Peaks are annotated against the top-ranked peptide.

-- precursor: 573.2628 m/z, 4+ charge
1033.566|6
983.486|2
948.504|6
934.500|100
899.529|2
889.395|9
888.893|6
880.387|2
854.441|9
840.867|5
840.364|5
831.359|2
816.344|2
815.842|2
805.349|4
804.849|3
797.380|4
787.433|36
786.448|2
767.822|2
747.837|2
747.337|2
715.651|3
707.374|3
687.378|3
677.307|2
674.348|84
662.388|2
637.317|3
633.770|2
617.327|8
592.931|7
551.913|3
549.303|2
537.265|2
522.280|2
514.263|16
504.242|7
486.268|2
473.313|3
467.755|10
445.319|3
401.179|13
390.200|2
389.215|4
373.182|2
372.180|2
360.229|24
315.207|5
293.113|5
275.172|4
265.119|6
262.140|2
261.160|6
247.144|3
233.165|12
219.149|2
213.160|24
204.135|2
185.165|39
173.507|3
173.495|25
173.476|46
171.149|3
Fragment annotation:
262.14 y2
637.32 y5
633.77 y10++
747.34 y12++
804.85 y13++
840.36 y14++
888.89 y15++
592.93 y15+++
401.18 b3
514.26 b4
797.38 b7
551.91 b14+++
831.36 y14-H2O++
880.39 y15-NH3++
504.24 b9-NH3++
373.18 a3
486.27 a4
747.84 y12++ isotope
805.35 y13++ isotope
840.87 y14++ isotope
889.40 y15++ isotope
Interpretation: RDELPADLNPLEHDFVEDK with a calcium ion in place of two protons (+37.947 Da) (unlocalised), low
Observed mass: 2289.022 Da

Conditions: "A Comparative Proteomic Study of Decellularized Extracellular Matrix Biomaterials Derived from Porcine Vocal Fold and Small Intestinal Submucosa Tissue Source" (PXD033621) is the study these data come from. Organism(s): Sus scrofa. The sample: material: vocal fold; treatment: native (not decellularized). Enzymatic digestion was performed using trypsin. MS instrument: Orbitrap Fusion.